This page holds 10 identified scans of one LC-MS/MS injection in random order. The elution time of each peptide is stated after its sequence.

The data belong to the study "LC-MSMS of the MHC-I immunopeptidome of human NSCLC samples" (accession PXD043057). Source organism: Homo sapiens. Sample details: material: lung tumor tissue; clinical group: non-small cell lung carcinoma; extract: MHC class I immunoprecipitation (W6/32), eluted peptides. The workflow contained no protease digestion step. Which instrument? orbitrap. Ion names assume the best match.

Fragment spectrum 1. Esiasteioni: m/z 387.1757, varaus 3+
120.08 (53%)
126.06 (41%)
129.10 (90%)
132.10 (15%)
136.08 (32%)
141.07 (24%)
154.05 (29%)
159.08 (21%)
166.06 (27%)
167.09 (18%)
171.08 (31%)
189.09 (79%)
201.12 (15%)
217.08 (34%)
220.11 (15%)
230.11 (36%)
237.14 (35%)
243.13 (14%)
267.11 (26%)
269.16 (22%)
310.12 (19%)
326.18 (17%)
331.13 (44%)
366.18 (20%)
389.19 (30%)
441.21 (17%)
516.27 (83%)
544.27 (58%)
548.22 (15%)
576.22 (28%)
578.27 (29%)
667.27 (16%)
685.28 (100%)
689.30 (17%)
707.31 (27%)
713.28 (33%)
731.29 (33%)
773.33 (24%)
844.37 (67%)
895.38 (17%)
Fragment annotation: 132.10 is y1 +L | 269.16 is y2 +H | 326.18 is y3 +G | 441.21 is y4 +D | 578.27 is y5 +H | 707.31 is y6 +E | 844.37 is y7 +H | 217.08 is b2 +SE | 689.30 is y6-H2O | 189.09 is a2 | 310.12 is int(HDG) | 366.18 is int(EVH)
Proposed sequence: SEVHEHDGHL - 0.99
Recorded at 18.4 min

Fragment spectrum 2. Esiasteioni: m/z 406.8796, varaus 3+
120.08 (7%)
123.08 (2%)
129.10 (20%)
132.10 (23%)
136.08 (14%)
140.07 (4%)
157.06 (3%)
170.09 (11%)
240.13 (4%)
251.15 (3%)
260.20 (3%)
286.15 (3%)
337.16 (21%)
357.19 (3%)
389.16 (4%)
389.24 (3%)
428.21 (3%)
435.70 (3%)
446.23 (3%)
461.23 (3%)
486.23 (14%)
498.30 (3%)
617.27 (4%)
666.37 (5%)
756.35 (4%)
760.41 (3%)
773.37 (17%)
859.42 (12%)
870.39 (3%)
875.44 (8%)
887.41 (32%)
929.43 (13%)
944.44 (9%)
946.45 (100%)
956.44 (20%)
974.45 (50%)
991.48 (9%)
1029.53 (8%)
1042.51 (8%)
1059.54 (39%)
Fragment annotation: 132.10 is y1 +L | 286.15 is b2 +RE | 357.19 is b3 +A | 486.23 is b4 +E | 617.27 is b5 +M | 773.37 is b6 +R | 887.41 is b7 +N | 974.45 is b8 +S | 756.35 is b6-NH3 | 870.39 is b7-NH3 | 435.70 is b7-NH3^2 | 956.44 is b8-H2O | 859.42 is a7 | 946.45 is a8
Proposed sequence: REAEMRNSIL - 0.99
Recorded at 59.7 min

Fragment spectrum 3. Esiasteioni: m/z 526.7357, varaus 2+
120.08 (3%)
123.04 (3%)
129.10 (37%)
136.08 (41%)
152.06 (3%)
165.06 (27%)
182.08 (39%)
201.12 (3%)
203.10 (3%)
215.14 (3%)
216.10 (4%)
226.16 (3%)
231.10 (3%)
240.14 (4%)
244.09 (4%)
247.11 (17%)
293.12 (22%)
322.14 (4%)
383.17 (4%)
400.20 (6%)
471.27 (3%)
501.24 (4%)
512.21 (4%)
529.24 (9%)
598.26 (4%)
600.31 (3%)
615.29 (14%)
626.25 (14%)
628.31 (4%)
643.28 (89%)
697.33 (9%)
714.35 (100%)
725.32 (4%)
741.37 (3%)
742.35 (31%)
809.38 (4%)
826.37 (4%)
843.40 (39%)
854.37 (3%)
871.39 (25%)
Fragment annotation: 182.08 is y1 +Y | 809.38 is y6 | 244.09 is b2 +NE | 400.20 is b3 +R | 529.24 is b4 +E | 643.28 is b5 +N | 322.14 is b5^2 | 742.35 is b6 +V | 871.39 is b7 +E | 293.12 is y2-H2O | 383.17 is b3-NH3 | 512.21 is b4-NH3 | 626.25 is b5-NH3 | 725.32 is b6-NH3 | 854.37 is b7-NH3 | 216.10 is a2 | 501.24 is a4 | 615.29 is a5 | 714.35 is a6 | 843.40 is a7 | 136.08 is imm. Y
Proposed sequence: NERENVEY - 0.99
Recorded at 31.4 min

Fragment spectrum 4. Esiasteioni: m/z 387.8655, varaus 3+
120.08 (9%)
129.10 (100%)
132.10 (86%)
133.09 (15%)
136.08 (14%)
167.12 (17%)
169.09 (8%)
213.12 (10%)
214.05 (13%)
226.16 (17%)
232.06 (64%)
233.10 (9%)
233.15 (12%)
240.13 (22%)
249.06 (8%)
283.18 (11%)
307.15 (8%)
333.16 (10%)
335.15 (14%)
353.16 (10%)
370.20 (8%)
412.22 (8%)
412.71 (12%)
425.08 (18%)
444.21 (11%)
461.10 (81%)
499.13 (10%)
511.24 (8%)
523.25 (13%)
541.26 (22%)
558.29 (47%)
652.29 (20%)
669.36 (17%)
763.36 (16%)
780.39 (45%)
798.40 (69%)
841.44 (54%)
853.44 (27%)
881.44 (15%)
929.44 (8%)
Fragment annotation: 132.10 is y1 +L | 233.15 is y2 +T | 444.21 is b4 | 541.26 is b5 +P | 669.36 is b6 +K | 798.40 is b7 +E | 929.44 is b8 +M | 240.13 is b2-H2O | 523.25 is b5-H2O | 780.39 is b7-H2O | 283.18 is int(GPK) | 412.22 is int(EGPK)
Proposed sequence: KEEGPKEMTL - 0.99
Recorded at 53.1 min

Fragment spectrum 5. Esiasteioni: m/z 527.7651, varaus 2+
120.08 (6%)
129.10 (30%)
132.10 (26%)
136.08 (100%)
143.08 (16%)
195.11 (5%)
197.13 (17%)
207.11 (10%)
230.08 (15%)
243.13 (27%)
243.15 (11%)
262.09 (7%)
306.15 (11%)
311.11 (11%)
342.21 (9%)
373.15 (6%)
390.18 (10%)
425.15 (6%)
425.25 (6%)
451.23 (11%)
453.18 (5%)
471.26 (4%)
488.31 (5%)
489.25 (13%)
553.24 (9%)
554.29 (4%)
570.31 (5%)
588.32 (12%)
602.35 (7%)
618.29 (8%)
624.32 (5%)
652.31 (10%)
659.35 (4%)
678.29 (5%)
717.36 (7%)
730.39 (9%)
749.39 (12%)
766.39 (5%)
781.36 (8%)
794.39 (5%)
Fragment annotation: 132.10 is y1 +L | 488.31 is y4 +KVE | 602.35 is y5 +N | 749.39 is y6 +M(ox) | 143.08 is b2 +AA | 306.15 is b3 +Y | 453.18 is b4 +M(ox) | 794.39 is b7 +NKV | 243.13 is y2-H2O | 678.29 is b6-NH3 | 730.39 is b7-CH4SO | 766.39 is a7 | 243.15 is int(NK) | 262.09 is int(M(ox)N) | 311.11 is int(YM(ox)) | 342.21 is int(NKV) | 390.18 is int(M(ox)NK) | 425.15 is int(YM(ox)N) | 471.26 is int(NKVE) | 489.25 is int(M(ox)NKV) | 553.24 is int(YM(ox)NK) | 136.08 is imm. Y
Proposed sequence: AAYM(ox)NKVEL - 0.99
Recorded at 58.0 min

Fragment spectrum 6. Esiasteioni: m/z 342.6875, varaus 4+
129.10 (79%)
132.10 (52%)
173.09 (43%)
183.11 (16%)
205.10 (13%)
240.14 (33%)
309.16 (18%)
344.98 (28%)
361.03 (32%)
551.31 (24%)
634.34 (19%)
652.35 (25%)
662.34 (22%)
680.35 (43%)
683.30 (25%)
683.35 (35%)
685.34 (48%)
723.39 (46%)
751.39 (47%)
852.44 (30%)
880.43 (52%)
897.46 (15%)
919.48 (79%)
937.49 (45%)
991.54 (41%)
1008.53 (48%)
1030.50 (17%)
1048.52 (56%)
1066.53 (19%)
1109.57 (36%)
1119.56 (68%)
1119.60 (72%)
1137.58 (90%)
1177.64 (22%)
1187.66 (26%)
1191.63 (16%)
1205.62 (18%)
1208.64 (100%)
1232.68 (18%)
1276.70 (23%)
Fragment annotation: 132.10 is y1 +L | 751.39 is b6 | 880.43 is b7 +E | 1008.53 is b8 +K | 1137.58 is b9 +E | 1119.56 is b9-H2O | 173.09 is a2 | 723.39 is a6 | 852.44 is a7 | 1109.57 is a9 | 551.31 is int(KREH)
Proposed sequence: AEKREHEKEVL - 0.99
Recorded at 21.3 min

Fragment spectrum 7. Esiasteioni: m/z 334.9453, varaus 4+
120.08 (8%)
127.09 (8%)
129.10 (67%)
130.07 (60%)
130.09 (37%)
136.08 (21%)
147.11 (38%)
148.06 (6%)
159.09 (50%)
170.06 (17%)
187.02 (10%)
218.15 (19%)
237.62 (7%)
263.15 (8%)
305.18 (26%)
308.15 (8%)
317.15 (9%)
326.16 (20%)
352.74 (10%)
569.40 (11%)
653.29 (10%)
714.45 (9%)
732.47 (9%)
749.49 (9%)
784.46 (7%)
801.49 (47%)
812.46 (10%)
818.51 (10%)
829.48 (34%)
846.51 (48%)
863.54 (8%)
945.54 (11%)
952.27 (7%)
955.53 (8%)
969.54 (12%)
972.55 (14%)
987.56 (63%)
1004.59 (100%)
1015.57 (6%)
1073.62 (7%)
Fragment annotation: 147.11 is y1 +K | 218.15 is y2 +A | 305.18 is y3 +S | 569.40 is b4 | 732.47 is b5 +Y | 846.51 is b6 +N | 129.10 is y1-H2O | 130.09 is y1-NH3 | 237.62 is y4-NH3^2 | 714.45 is b5-H2O | 829.48 is b6-NH3 | 1015.57 is b7-NH3 | 818.51 is a6 | 136.08 is imm. Y | 159.09 is imm. W
Proposed sequence: RKRKYNWSAK - 0.99
Recorded at 18.0 min

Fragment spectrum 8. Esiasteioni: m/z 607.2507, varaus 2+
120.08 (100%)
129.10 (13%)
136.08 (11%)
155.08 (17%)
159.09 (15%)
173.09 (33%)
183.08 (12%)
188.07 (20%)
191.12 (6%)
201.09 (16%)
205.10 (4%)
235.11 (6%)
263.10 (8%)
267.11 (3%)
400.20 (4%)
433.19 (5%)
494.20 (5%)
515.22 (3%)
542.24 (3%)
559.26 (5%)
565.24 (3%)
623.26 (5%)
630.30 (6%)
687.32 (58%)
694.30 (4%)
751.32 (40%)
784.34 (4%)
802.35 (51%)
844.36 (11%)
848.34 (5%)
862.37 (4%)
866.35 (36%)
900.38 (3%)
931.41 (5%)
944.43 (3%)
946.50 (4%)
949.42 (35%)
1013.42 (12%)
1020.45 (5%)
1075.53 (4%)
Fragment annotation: 205.10 is y1 +W | 623.26 is y4 +RDM(ox) | 694.30 is y5 +A | 751.32 is y6 +G | 866.35 is y7 +D | 1013.42 is y8 +F | 201.09 is b2 +EA | 862.37 is b8 | 559.26 is y4-CH4SO | 630.30 is y5-CH4SO | 687.32 is y6-CH4SO | 802.35 is y7-CH4SO | 848.34 is y7-H2O | 949.42 is y8-CH4SO | 1020.45 is y9-CH4SO | 183.08 is b2-H2O | 844.36 is b8-H2O | 173.09 is a2 | 235.11 is int(FD-CO) | 263.10 is int(FD) | 400.20 is int(DGAR) | 120.08 is imm. F | 159.09 is imm. W
Proposed sequence: EAFDGARDM(ox)W - 0.99
Recorded at 69.2 min

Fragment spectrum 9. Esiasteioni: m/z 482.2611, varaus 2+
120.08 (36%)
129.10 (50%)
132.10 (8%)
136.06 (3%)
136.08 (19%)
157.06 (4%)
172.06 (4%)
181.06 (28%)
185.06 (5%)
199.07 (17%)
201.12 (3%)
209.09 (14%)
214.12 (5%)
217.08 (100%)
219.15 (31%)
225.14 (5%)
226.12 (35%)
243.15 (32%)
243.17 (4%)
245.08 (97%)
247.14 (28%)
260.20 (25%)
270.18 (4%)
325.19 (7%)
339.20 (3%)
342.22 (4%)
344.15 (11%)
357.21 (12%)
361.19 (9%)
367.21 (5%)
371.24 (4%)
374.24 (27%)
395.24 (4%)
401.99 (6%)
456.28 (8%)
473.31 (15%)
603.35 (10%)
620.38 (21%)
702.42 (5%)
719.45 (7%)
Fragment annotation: 132.10 is y1 +L | 260.20 is y2 +K | 374.24 is y3 +N | 473.31 is y4 +V | 620.38 is y5 +F | 719.45 is y6 +V | 245.08 is b2 +DE | 344.15 is b3 +V | 243.17 is y2-NH3 | 357.21 is y3-NH3 | 456.28 is y4-NH3 | 603.35 is y5-NH3 | 702.42 is y6-NH3 | 217.08 is a2 | 214.12 is int(VN) | 219.15 is int(VF-CO) | 243.15 is int(NK) | 247.14 is int(VF) | 342.22 is int(VNK) | 361.19 is int(FVN) | 120.08 is imm. F
Proposed sequence: DEVFVNKL - 0.99
Recorded at 77.7 min

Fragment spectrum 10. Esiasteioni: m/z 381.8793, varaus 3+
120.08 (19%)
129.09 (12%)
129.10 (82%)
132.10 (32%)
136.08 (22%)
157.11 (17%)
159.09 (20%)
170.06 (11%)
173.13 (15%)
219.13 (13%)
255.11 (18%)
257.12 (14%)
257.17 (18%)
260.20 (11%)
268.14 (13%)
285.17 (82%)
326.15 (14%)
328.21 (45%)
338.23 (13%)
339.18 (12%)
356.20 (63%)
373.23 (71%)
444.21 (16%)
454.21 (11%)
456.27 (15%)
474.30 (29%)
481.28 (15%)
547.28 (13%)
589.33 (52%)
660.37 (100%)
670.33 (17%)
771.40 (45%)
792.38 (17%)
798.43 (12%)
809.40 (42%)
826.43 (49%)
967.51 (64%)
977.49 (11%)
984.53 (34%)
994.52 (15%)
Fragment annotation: 132.10 is y1 +L | 219.13 is y2 +S | 474.30 is y4 +RV | 589.33 is y5 +D | 660.37 is y6 +A | 285.17 is b2 +RQ | 356.20 is b3 +A | 670.33 is b6 +QAD | 826.43 is b7 +R | 771.40 is y7-NH3 | 268.14 is b2-NH3 | 339.18 is b3-NH3 | 809.40 is b7-NH3 | 994.52 is b9-H2O | 257.17 is a2 | 328.21 is a3 | 798.43 is a7
Proposed sequence: RQAQADRVSL - 0.99
Recorded at 43.2 min